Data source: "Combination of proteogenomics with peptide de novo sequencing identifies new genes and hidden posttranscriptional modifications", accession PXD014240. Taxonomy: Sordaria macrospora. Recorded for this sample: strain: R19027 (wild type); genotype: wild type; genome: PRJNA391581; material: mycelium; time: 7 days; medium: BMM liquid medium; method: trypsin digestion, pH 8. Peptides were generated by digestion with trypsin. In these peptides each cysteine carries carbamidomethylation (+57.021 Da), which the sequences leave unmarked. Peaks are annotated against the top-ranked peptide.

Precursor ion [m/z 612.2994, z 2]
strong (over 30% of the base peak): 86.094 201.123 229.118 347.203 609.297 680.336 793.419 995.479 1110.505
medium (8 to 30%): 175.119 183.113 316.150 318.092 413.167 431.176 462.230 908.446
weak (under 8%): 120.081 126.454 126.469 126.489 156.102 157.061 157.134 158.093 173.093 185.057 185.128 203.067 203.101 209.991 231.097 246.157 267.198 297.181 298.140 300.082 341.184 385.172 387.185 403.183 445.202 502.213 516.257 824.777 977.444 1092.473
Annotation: 175.119 = y1 +R | 246.157 = y2 +A | 347.203 = y3 +T | 462.230 = y4 +D | 609.297 = y5 +F | 680.336 = y6 +A | 793.419 = y7 +L | 908.446 = y8 +D | 995.479 = y9 +S | 1110.505 = y10 +D | 229.118 = b2 +ID | 316.150 = b3 +S | 431.176 = b4 +D | 158.093 = y1-17 | 445.202 = y4-17 | 298.140 = b3-18 | 413.167 = b4-18 | 201.123 = a2 | 403.183 = a4 | 157.134 = internal-LA-28 | 173.093 = internal-TA | 185.057 = internal-DS-18 | 185.128 = internal-LA | 203.067 = internal-DS | 300.082 = internal-DSD-18 | 318.092 = internal-DSD | 387.185 = internal-SDLA | 120.081 = imm(F)
Top hit: IDSDLAFDTAR (99%)
Modified residues: none; Molecular formula: C52H82N14O20; Calculated monoisotopic mass: 1222.5830 Da; Precursor error: +1.0 ppm; Matched intensity: 80%; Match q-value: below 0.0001; Residues whose order the peaks leave open: none